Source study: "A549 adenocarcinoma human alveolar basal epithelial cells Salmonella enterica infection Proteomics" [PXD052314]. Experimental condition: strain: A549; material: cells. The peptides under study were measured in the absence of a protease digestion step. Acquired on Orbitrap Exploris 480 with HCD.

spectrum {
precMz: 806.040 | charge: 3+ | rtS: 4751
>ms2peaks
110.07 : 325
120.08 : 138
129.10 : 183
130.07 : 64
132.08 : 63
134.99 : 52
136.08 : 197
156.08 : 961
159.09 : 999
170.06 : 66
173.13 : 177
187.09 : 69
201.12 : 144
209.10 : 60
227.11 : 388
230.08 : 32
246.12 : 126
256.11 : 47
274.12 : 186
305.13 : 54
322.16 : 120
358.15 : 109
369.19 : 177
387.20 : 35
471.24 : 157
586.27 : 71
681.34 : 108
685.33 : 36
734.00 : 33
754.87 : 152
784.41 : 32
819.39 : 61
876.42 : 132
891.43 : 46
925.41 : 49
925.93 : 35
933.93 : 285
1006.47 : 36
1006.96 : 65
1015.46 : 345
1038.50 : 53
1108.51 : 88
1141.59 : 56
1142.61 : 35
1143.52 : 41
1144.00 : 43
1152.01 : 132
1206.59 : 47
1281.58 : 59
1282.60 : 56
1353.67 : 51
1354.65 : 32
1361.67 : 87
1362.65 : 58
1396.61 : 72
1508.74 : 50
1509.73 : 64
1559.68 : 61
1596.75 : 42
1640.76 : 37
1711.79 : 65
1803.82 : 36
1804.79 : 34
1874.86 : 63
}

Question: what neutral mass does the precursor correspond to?
Result 2415.098 Da; calc: (m/z − 1.00728) × 3.

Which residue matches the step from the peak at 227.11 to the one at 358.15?
Peak-to-peak difference 131.04; matches methionine (M), residue mass 131.04.

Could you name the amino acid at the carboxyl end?
Histidine, H.

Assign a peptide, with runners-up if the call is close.
ISWYDNEFGYSNRVVDLMAH
How sure: confident, 99%

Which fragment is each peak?
156.08 -> y1, 227.11 -> y2, 358.15 -> y3, 471.24 -> y4, 586.27 -> y5, 685.33 -> y6, 784.41 -> y7, 1141.59 -> y10, 1361.67 -> y12, 681.34 -> y12++, 1508.74 -> y13, 754.87 -> y13++, 819.39 -> y14++, 876.42 -> y15++, 933.93 -> y16++, 1015.46 -> y17++, 1108.51 -> y18++, 1152.01 -> y19++, 201.12 -> b2, 387.20 -> b3, 209.10 -> y2-H2O, 925.41 -> y16-NH3++, 369.19 -> b3-H2O, 173.13 -> a2, 230.08 -> int(DN), 246.12 -> int(SW-CO), 256.11 -> int(SW-H2O), 274.12 -> int(SW), 110.07 -> immonium H, 120.08 -> immonium F, 136.08 -> immonium Y, 159.09 -> immonium W

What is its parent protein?
Glyceraldehyde-3-phosphate dehydrogenase (GAPDH, P04406, Homo sapiens), residues 311 to 330.